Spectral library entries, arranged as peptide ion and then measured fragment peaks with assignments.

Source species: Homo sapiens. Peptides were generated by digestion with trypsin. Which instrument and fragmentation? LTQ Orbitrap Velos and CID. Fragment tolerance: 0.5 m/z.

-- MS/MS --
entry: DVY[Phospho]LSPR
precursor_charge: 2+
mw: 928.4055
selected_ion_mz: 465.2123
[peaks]
  187.08,42.63 <a(2)>
  193.11,5.67
  206.96,14.88
  210.08,17.32
  215.04,22.03 <b(2)>
  216.08,20.29
  225.08,6.65
  243.14,8.67
  255.15,5.68 <y(2)-NH3>
  272.17,22.55 <y(2)>
  295.08,61.72
  296.13,10.10
  301.12,26.90
  327.26,17.57
  334.14,5.82
  348.25,6.52
  349.22,7.39
  359.21,34.06 <y(3)>
  360.24,10.08 <y(3) iso1>
  374.33,6.74
  375.16,16.48
  376.12,14.00
  377.24,6.65
  386.17,5.91
  388.46,8.04
  390.26,7.73
  393.13,5.94
  401.24,10.15
  402.10,7.28
  403.12,11.18
  404.24,11.81
  405.30,11.05
  406.38,11.95
  407.45,14.33
  408.41,7.07
  410.32,20.31
  411.22,17.11
  412.33,11.16
  413.25,6.30
  414.35,6.28
  418.16,10.73
  419.14,14.64
  420.21,19.41
  421.23,10.88
  422.33,10.87
  423.17,7.68
  426.99,6.15
  428.24,85.11
  429.24,48.75
  430.13,33.84
  431.26,8.34
  432.19,7.10
  432.99,7.90
  435.35,5.65
  436.24,6.34
  437.23,9.57
  438.31,12.33
  472.32,45.56 <y(4)>
  473.39,9.83 <y(4) iso1>
  571.27,6.74 <b(4)>
  658.42,6.71
  715.40,100.00 <y(5)>
  716.36,39.84 <y(5) iso1>
  717.37,6.03
Match confidence: 0.98

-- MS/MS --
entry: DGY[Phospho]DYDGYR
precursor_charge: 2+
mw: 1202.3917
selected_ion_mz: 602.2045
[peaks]
  216.01,17.36
  338.23,16.09 <y(2)>
  395.18,80.96 <y(3)>
  396.30,10.29 <y(3) iso1>
  398.10,12.71 <b(3)-H2O>
  416.07,15.47 <b(3)>
  485.14,12.78
  496.10,11.49
  507.33,9.75
  510.25,83.40 <y(4)>
  511.24,24.44 <y(4) iso1>
  512.31,10.50
  513.13,30.91 <b(4)-H2O>
  514.18,13.02 <b(4)-H2O iso1>
  516.24,14.48 <y(7)^2+>
  525.22,18.08
  526.13,17.04
  530.98,25.29
  532.06,15.41
  532.78,14.72
  534.03,13.12
  539.02,18.59
  540.04,13.32
  541.21,14.28
  542.19,14.12
  544.50,20.52
  545.38,15.45
  547.64,9.72
  548.45,16.13
  549.46,17.31
  552.28,19.06
  553.43,15.91
  554.33,11.41
  555.16,13.04
  556.37,22.20
  557.33,31.10
  558.29,39.72
  559.14,13.89
  559.91,11.60
  561.87,9.64
  563.86,12.24
  565.20,41.94
  566.21,100.00
  567.19,61.77
  568.40,17.25
  570.24,10.64
  571.36,28.22
  572.29,28.54
  573.20,23.02
  574.40,53.22
  575.33,99.56
  576.01,25.88
  576.67,9.86
  648.19,13.48
  673.32,47.41 <y(5)>
  674.49,18.47 <y(5) iso1>
  676.22,27.34 <b(5)-H2O>
  694.33,11.85
  788.31,59.33 <y(6)>
  789.36,36.60 <y(6) iso1>
  790.44,13.73
  791.33,9.66
  809.37,15.62
  1031.42,12.38 <y(7)>
Match confidence: 0.99